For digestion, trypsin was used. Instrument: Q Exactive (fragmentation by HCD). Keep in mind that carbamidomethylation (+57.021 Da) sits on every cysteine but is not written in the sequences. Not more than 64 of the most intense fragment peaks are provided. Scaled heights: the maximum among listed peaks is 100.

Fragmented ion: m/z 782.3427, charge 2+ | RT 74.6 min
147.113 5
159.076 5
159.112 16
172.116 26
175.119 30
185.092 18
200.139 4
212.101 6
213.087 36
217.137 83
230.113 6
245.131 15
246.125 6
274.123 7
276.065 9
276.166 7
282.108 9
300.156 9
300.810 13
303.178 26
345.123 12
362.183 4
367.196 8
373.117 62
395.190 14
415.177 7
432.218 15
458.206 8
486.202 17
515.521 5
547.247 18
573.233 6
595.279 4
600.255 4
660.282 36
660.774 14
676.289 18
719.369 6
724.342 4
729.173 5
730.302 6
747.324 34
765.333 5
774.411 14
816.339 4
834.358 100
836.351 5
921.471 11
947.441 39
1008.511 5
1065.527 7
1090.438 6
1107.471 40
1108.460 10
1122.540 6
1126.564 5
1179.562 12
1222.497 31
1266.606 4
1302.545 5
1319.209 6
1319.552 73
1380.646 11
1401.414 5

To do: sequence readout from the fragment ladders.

Precursor record: m/z 782.3427 | charge 2+ | neutral mass 1562.671 Da.

With water plus a proton (19.018) as the starting point, the y ladder from the C-terminus reads:
y1 175.119: +156.101 = R
y2 303.178: +128.059 = Q
y3 432.218: +129.040 = E
y4 547.247: +115.029 = D
y5 676.289: +129.042 = E
y6 747.324: +71.035 = A
y7 834.358: +87.034 = S
y8 947.441: +113.083 = L/I
y9 1107.471: +160.030 = C(+57.02)
y10 1222.497: +115.026 = D
y11 1319.552: +97.055 = P
Gap from the last y ion to MH+: 244.13 = possibly F + P, or L/I + M (order not shown)

That gives {244.13}PDCLSAEDEQR; these steps do not settle the rest. Any L could be I.

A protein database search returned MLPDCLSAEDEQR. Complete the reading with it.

- ML: calculated 244.125, observed 244.13
Whole peptide: calculated 1562.670 Da, measured 1562.671.

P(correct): 99%
What each peak is: internal SA at 159.076; y1 at 175.119; internal PD-CO at 185.092; internal PD at 213.087; a2 at 217.137; b2 at 245.131; internal CL-CO at 246.125; internal CL at 274.123; internal DC at 276.065; y2 at 303.178; internal PDC at 373.117; y3 at 432.218; internal LPDC at 486.202; y4 at 547.247; internal PDCLS at 573.233; y11^2 at 660.282; y5 at 676.289; y6-NH3 at 730.302; y6 at 747.324; y7-H2O at 816.339; y7 at 834.358; y8 at 947.441; y9-NH3 at 1090.438; y9 at 1107.471; y10 at 1222.497; y11 at 1319.552